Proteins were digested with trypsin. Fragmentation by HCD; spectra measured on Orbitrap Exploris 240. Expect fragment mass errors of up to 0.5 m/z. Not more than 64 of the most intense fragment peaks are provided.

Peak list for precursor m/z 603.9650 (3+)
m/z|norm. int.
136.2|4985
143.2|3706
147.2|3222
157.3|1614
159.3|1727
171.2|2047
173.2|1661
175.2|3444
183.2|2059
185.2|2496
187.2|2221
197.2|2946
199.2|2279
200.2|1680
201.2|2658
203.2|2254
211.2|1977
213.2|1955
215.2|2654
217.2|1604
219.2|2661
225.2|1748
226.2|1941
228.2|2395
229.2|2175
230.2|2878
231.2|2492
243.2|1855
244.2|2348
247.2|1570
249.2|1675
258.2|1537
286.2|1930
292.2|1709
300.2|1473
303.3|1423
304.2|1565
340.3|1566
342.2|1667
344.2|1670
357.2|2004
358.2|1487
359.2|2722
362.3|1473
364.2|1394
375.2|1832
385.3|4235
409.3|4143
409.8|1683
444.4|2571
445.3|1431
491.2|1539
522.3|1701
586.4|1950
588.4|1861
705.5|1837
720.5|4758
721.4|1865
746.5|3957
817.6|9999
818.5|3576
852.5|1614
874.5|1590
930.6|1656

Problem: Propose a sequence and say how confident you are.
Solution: AASDTAM[Oxidation]TDLPPTHPIR 0.99

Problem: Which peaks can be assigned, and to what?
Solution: y1 175.2, y3 385.3, y6 720.5, y7 817.6, y7++ 409.3, y8 930.6, b2 143.2, b3 230.2, y6 isotope 721.4

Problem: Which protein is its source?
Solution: 14-3-3 protein epsilon (408951, A0A7M7GMY7), residues 154 to 170.

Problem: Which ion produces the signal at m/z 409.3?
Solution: m/z 409.3 = y7++; the last 7 residues (PPTHPIR), charge 2+.

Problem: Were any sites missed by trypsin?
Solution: Zero missed sites.

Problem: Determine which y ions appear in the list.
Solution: y1, y3, y6, y7 and y8.